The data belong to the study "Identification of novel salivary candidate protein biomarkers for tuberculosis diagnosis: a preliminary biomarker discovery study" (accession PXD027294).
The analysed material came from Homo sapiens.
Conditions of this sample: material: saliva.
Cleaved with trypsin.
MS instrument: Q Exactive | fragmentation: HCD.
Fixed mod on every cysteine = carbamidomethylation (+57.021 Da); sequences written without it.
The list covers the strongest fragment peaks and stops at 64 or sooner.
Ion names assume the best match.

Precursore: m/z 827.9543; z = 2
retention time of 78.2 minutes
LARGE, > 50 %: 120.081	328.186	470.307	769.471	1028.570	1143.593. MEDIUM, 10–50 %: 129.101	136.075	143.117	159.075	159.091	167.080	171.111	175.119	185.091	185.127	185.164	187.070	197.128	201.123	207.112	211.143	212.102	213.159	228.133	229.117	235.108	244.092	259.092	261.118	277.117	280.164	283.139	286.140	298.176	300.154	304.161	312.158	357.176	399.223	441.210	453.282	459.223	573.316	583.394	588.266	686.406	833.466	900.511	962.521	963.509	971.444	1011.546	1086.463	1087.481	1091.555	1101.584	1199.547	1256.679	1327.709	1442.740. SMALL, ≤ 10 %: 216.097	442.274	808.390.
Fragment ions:
ion	m/z
int(DA-CO)	159.08
immonium W	159.09
y1	175.12
int(AI)	185.13
a2	185.16
int(DA)	187.07
int(PV)	197.13
int(LD-CO)	201.12
int(LP)	211.14
b2	213.16
int(DQ-CO)	216.10
int(LD)	229.12
int(DQ)	244.09
int(LDA)	300.15
b3	328.19
int(IDQ)	357.18
b4	399.22
y4-NH3	453.28
y4	470.31
y5	583.39
y6	769.47
y7	900.51
y8-NH3	1011.55
y8	1028.57
y9	1143.59
y10	1256.68
y11	1327.71
y12	1442.74
Best match: VLDAIDQMWLPVVR
Estimated confidence: 99%
Mods: none | Molecular formula: C76H123N19O20S | Calculated mass: 1653.8912 Da | Precursor mass error: +1.7 ppm | Backbone bonds with an ion: 10 of 13 | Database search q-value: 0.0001 | Measured neutral mass: 1653.894 Da | Cleavage: one end was not made by the enzyme | Order not fixed by the main ion series: V1-L2, P11-V13